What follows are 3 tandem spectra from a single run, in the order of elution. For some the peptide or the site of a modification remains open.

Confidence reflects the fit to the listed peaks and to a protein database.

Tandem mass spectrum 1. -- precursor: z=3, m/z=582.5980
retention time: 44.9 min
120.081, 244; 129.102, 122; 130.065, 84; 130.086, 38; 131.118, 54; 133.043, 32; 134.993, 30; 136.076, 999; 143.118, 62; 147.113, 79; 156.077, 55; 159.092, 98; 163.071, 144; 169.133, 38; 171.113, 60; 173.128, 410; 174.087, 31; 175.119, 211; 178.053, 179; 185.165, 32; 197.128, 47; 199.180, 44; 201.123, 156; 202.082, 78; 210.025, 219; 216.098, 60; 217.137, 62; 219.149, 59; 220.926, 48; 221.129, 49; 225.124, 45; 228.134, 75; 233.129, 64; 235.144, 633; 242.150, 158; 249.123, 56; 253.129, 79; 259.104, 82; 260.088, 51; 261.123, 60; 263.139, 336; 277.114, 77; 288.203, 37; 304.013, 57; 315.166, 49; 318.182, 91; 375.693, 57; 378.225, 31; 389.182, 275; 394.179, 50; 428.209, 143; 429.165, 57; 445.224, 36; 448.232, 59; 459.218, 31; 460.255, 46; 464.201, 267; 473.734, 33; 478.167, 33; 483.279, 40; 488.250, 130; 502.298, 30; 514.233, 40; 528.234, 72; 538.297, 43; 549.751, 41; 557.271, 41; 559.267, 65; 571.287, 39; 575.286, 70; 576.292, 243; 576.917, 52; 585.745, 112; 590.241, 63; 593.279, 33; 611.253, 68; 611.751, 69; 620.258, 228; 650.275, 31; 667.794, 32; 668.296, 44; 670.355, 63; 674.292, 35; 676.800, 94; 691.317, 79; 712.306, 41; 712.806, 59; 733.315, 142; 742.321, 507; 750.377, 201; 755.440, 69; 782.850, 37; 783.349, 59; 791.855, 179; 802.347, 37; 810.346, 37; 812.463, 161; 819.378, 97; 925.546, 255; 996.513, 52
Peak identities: 133.04 imm(C(cam)), 136.08 imm(Y), 143.12 internal-VA-CO, 169.13 internal-PV-CO, 171.11 internal-VA, 175.12 y1, 197.13 internal-PV, 235.14 a2, 263.14 b2, 288.20 y2, 394.18 b3, 448.23 y3, 478.17 y7-NH3^2+, 559.27 y4-NH3, 576.29 y4, 576.92 parent-NH3^3+, 611.25 y10-H2O^2+, 611.75 y10-NH3^2+, 620.26 y10^2+, 667.79 y11-H2O^2+, 668.30 y11-NH3^2+, 674.29 y5-NH3, 676.80 y11^2+, 691.32 y5, 733.32 y12-H2O^2+, 742.32 y12^2+, 782.85 y13-H2O^2+, 783.35 y13-NH3^2+, 791.86 y13^2+, 802.35 y6-NH3, 819.38 y6
Match: YVMLPVADQDQC[Carbamidomethyl]IR with a potassium ion in place of a proton (+37.956 Da) (unlocalised)
Confidence: 90%
Protein match: Haptoglobin (HP, P00738); Position in protein: 298-311; Organism: Homo sapiens; Precursor neutral mass: 1744.772 Da

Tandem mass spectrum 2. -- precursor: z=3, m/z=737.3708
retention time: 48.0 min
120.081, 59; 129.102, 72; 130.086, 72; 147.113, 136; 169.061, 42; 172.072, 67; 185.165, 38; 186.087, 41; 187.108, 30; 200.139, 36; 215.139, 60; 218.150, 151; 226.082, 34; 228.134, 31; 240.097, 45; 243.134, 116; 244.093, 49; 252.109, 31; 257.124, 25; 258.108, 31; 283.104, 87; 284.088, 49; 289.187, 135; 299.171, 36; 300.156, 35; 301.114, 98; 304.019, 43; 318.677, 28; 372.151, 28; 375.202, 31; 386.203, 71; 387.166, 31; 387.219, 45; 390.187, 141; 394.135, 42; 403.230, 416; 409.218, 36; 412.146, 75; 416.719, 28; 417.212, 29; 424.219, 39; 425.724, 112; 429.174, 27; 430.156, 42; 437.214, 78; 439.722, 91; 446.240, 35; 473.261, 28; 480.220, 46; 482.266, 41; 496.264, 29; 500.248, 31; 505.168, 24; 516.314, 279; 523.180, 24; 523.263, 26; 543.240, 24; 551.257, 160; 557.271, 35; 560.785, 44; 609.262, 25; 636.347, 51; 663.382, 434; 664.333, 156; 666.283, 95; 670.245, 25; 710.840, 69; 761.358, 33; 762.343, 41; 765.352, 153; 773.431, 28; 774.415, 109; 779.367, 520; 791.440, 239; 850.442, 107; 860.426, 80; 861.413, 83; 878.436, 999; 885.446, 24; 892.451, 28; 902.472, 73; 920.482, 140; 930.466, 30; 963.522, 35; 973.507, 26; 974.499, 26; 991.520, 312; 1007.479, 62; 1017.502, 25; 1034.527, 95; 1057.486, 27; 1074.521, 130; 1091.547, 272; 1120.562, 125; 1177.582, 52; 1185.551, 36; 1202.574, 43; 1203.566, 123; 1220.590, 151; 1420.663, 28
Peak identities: 120.08 imm(F), 187.11 a2, 387.17 y3-NH3, 390.19 b8^2+, 551.26 y4, 761.36 b8-H2O, 779.37 b8
Match: DVLGHGAEGTIVYRGMFDNR at M+3
Confidence: 25%
Other possibilities: ENVHLEKM[Oxidation]HNGAFRGATGPK at M+1 (5%)
Precursor neutral mass: 2209.091 Da (M+3 peak)

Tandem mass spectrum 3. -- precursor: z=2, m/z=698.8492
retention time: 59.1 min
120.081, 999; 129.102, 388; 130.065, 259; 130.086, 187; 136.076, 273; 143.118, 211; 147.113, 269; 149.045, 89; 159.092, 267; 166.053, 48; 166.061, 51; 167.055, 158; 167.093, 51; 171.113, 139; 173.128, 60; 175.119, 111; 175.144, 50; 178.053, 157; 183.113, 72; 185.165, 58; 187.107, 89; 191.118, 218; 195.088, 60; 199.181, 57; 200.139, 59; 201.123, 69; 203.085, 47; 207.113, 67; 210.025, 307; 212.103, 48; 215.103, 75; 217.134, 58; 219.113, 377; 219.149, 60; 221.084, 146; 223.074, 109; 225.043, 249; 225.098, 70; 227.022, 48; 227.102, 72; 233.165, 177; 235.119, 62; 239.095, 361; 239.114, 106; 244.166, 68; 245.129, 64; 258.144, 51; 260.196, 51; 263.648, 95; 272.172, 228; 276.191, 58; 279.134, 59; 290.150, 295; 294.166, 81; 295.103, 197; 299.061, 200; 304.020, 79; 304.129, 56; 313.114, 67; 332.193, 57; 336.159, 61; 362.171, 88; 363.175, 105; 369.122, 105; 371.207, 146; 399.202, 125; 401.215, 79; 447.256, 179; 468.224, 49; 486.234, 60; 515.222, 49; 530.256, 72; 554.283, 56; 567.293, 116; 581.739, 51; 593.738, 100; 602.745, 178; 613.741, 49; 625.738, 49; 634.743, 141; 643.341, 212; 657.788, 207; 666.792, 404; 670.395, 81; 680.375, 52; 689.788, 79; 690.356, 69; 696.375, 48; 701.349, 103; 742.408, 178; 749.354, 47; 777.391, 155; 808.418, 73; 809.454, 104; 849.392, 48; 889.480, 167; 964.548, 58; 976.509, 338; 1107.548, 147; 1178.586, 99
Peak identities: 120.08 imm(F), 175.12 y1, 191.12 a2, 219.11 b2, 272.17 y2, 290.15 b3, 401.22 y3, 530.26 y4, 554.28 y9^2+, 643.34 y5, 742.41 y6, 889.48 y7, 976.51 y8, 1107.55 y9, 1178.59 y10
Match: FAAMSFVLEEPR
Confidence: 99%
Mods: none; Chemical formula: C64H97N15O18S; Protein match: NACHT, LRR and PYD domains-containing protein 13 (NLRP13, Q86W25); Position in protein: 543-554; Organism: Homo sapiens; Precursor neutral mass: 1395.684 Da

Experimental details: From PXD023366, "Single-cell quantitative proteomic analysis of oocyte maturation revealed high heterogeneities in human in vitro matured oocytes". This one is from Homo sapiens. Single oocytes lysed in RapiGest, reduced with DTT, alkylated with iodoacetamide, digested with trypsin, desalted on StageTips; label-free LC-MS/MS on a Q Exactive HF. Experimental condition: material: oocyte (single cell); time: germinal vesicle stage; treatment: none (immature). Digestion protease: trypsin. These are HCD spectra acquired on Q Exactive HF.